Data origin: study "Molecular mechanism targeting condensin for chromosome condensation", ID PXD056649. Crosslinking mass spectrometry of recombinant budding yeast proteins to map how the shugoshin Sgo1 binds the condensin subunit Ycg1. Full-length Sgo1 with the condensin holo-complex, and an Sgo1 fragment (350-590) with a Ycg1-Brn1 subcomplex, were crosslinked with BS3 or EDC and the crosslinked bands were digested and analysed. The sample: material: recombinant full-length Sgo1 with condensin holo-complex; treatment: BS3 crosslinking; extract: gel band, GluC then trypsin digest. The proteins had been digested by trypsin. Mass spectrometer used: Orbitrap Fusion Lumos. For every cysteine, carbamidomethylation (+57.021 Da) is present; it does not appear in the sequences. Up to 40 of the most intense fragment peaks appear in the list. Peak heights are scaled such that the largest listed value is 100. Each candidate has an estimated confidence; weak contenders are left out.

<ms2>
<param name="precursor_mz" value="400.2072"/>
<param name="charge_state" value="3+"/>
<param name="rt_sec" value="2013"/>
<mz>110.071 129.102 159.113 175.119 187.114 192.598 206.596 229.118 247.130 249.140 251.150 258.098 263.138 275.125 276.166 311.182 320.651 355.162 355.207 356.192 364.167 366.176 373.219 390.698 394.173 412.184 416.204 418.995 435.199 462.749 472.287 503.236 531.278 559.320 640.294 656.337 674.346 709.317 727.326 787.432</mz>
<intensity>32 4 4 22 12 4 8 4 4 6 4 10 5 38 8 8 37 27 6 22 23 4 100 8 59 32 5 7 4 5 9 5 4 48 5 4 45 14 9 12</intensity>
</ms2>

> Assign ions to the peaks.
y1 +R at 175.119; y2 +T at 276.166; y3 +P at 373.219; y3^2 at 187.114; y4 +V at 472.287; y5 +S at 559.320; y6 +D at 674.346; y7 +L at 787.432; y8^2 +H at 462.749; y9^2 +H at 531.278; b2 +HH at 275.125; b3 +H at 412.184; b3^2 at 206.596; b4^2 +L at 263.138; b5 +D at 640.294; b5^2 at 320.651; b6 +S at 727.326; b6^2 at 364.167; y3-18 at 355.207; y3-17 at 356.192; y6-18 at 656.337; b3-18 at 394.173; b6-18 at 709.317; b6-18^2 at 355.162; a2 at 247.130; internal-LD at 229.118; internal-HL at 251.150; internal-HLD at 366.176; internal-HHLD at 503.236; immonium H at 110.071

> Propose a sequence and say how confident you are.
HHHLDSVPTR (confidence 0.99)

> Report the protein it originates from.
1-phosphatidylinositol 3-phosphate 5-kinase FAB1 (FAB1, P34756), residues 432 to 441.

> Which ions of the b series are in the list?
b2, b3, b4, b5 and b6.

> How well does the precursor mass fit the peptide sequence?
Referenced to the computed m/z of 400.2074, the error is -0.4 ppm.